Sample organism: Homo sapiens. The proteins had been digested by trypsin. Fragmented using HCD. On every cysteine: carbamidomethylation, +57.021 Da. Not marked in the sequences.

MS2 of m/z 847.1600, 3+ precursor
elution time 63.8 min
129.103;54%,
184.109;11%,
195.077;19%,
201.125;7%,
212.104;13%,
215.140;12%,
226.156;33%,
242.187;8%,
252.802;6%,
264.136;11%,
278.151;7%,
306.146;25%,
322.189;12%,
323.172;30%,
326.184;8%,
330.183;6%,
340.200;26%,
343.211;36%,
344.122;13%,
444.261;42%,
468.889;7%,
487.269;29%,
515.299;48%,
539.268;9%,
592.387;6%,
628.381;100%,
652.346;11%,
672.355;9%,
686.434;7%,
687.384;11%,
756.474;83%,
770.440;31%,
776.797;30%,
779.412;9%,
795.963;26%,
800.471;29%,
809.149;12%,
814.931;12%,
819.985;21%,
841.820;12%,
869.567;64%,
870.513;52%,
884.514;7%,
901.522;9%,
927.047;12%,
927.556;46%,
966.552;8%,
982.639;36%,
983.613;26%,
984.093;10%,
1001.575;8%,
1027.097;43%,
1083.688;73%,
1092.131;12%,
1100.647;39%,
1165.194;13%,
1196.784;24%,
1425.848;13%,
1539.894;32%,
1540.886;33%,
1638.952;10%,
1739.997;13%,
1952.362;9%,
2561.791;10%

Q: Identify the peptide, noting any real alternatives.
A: NPKFSILTVNNDITLLKLATPAR - very strong, 99%

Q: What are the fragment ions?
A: 184.11 a2; 195.08 b2-NH3; 201.13 internal SI; 212.10 b2; 215.14 internal LT; 226.16 internal PK; 242.19 internal LK; 322.19 b3-H2O; 323.17 b3-NH3; 326.18 y3-NH3; 340.20 b3; 343.21 y3; 344.12 internal NND; 444.26 y4; 487.27 b4; 515.30 y5; 628.38 y6; 672.36 b12²⁺; 687.38 b6; 756.47 y7; 770.44 y14²⁺; 776.80 y21³⁺; 779.41 b14²⁺; 800.47 b7; 809.15 y22³⁺; 819.99 y15²⁺; 869.57 y8; 870.51 y16²⁺; 901.52 b8; 927.05 y17²⁺; 982.64 y9; 1027.10 y19²⁺; 1083.69 y10; 1092.13 y20-NH3²⁺; 1100.65 y20²⁺; 1196.78 y11; 1425.85 y13; 1539.89 y14; 1540.89 y14 M+1; 1638.95 y15; 1740.00 y16